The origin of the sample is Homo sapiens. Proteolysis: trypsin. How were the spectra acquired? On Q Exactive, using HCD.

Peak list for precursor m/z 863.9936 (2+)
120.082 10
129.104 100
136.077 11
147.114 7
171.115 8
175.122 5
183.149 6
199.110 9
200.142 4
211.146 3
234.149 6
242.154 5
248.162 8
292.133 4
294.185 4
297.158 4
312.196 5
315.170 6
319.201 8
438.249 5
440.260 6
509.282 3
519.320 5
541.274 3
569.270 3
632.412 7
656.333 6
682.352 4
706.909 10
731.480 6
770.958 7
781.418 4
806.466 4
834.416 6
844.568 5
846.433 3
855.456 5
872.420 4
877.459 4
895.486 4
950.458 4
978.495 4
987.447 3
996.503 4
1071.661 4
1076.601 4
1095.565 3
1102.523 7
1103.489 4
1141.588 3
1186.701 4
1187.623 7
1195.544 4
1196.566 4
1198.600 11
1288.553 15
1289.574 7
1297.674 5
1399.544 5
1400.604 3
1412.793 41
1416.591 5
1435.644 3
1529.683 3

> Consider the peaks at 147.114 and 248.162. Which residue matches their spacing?
Measured gap 101.048 versus residue mass 101.048: a match to threonine (T).

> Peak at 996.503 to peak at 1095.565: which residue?
Peak-to-peak difference 99.062; matches valine (V), residue mass 99.068.

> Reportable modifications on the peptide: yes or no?
Negative.

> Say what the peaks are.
{"147.114": "y1 +K", "248.162": "y2 +T", "319.201": "y3 +A", "519.320": "y5 +TV", "632.412": "y6 +L", "731.480": "y7 +V", "844.568": "y8 +L", "1071.661": "y10 +NL", "1186.701": "y11 +D", "1412.793": "y13 +PE", "706.909": "y13 2+", "770.958": "y14 2+ +K", "806.466": "y15 2+ +A", "315.170": "b3 +DAK", "541.274": "b5 +PE", "996.503": "b9", "1095.565": "b10 +V", "129.104": "y1-H2O", "297.158": "b3-H2O", "978.495": "b9-H2O", "855.456": "precursor-NH3 2+"}

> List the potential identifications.
DAKPEDNLLVLTVATK, confident, 99%

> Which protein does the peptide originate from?
Procollagen-lysine,2-oxoglutarate 5-dioxygenase 1 (PLOD1, Q02809), residues 21 to 36.

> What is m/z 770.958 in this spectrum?
You are looking at y14 2+ at m/z 770.958, which corresponds to the last 14 residues (KPEDNLLVLTVATK), charge 2+.